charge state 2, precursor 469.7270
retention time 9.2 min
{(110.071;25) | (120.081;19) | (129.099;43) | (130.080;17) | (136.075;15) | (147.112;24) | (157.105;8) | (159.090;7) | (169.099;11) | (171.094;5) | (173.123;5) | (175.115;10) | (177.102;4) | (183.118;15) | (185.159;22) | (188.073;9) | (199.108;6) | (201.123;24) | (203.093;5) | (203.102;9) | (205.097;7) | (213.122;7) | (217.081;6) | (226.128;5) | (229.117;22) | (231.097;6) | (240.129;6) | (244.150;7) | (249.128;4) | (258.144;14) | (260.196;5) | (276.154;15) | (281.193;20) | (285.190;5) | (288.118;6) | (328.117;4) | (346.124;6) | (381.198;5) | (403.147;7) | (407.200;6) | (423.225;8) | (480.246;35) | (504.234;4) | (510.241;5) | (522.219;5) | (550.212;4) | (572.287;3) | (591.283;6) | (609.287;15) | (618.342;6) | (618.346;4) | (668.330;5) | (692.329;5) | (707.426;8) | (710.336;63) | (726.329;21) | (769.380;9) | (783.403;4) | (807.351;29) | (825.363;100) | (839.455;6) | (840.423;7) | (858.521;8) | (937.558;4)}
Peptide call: IDTEGFEK (prob. 0.99)
PTMs: none
Chemical formula: C41H63N9O16
Calculated mass: 937.4393 Da
Explained intensity: 54%
Bonds covered: 7 of 7
Residues the ladder does not order: none
Fragment ions:
147.112 → y1
276.154 → y2
423.225 → y3
480.246 → y4
609.287 → y5
710.336 → y6
825.363 → y7
229.117 → b2
258.144 → y2-H2O
591.283 → y5-H2O
692.329 → y6-H2O
807.351 → y7-H2O
201.123 → a2
177.102 → int. GF-CO
203.102 → int. TE-CO
205.097 → int. GF
217.081 → int. DT
231.097 → int. TE
288.118 → int. TEG
328.117 → int. DTE-H2O
346.124 → int. DTE
403.147 → int. DTEG
120.081 → imm(F)

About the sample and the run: Digestion protease: trypsin.